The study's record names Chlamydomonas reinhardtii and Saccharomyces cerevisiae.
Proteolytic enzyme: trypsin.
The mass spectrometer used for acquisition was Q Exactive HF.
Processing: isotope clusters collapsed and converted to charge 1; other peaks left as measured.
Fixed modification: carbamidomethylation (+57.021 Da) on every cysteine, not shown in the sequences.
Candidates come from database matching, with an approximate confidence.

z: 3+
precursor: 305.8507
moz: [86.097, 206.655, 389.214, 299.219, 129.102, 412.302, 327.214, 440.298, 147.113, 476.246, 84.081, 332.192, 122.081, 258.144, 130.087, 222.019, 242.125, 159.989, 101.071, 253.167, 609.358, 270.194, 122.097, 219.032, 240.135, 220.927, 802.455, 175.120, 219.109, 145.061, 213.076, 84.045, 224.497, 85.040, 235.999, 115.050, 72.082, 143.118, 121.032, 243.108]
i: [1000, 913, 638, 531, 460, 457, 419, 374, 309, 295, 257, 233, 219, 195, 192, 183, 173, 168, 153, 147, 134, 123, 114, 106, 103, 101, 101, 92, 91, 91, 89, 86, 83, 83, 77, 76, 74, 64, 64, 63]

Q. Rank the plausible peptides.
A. IRGLSGGQK
Chance of being right: 99%

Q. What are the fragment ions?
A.
84.045: Q-NH3 immonium
84.081: K-NH3 immonium
86.097: L/I immonium
101.071: Q immonium
115.050: GG internal
129.102: y1-H2O
130.087: y1-NH3
145.061: SG internal
147.113: y1
243.108: GGQ internal
253.167: b2-NH3
258.144: y2-NH3
270.194: b2
299.219: a3
327.214: b3
332.192: y3
389.214: y4
412.302: a4
440.298: b4
476.246: y5
802.455: y8